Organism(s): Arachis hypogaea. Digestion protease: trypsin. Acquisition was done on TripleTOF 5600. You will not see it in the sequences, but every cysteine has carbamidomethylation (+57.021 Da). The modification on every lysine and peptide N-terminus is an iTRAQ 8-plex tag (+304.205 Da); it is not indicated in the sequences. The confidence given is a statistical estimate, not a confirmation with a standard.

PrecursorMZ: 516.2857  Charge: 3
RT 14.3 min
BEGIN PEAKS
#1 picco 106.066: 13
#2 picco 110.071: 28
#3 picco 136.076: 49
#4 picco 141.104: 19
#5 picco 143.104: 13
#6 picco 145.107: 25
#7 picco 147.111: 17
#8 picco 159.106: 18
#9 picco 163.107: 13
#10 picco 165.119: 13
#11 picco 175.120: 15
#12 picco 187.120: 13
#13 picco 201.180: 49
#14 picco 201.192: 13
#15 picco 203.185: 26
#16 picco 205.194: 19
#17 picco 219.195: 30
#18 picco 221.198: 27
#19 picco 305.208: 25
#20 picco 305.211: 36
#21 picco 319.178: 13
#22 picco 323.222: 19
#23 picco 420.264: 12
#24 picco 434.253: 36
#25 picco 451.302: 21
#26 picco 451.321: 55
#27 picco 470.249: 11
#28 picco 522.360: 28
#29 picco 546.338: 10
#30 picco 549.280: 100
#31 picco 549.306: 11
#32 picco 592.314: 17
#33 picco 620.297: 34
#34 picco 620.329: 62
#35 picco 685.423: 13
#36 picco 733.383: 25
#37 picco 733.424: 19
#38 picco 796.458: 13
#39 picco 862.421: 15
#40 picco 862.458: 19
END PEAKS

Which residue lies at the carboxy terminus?
Residue: lysine (K).

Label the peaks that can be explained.
* 451.321 = y1
* 522.360 = y2
* 685.423 = y3
* 434.253 = b1
* 549.280 = b2
* 620.329 = b3
* 862.458 = b5
* 796.458 = y4-H2O
* 592.314 = a3
* 136.076 = imm Y

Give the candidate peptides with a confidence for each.
EDAIEYAK (99%)